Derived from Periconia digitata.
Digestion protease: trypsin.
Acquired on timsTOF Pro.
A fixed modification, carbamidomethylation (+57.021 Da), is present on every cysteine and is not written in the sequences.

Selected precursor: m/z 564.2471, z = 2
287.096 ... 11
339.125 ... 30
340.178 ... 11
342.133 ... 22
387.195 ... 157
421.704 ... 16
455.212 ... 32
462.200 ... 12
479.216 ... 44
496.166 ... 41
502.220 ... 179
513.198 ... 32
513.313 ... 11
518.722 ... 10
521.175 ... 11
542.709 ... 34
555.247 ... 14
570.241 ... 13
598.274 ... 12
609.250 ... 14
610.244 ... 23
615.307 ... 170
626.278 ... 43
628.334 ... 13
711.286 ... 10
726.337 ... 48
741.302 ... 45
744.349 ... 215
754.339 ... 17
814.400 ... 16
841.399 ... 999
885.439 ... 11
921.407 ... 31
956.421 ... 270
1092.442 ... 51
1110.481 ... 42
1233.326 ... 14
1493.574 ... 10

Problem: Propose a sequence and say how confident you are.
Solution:
* GNDPELDPDR, probability 0.99

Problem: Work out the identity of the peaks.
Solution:
287.10 b3
387.20 y3
455.21 int. DPEL
496.17 b5-NH3
502.22 y4
513.20 b5
555.25 p-H2O 2+
598.27 y5-NH3
609.25 b6-NH3
615.31 y5
626.28 b6
726.34 y6-H2O
741.30 b7
744.35 y6
841.40 y7
956.42 y8

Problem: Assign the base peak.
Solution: mz=841.399; ion=y7; description=the last 7 residues (PELDPDR), charge 1+

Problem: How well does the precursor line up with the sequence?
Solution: The error is -8.4 ppm relative to the theoretical m/z of 564.2518.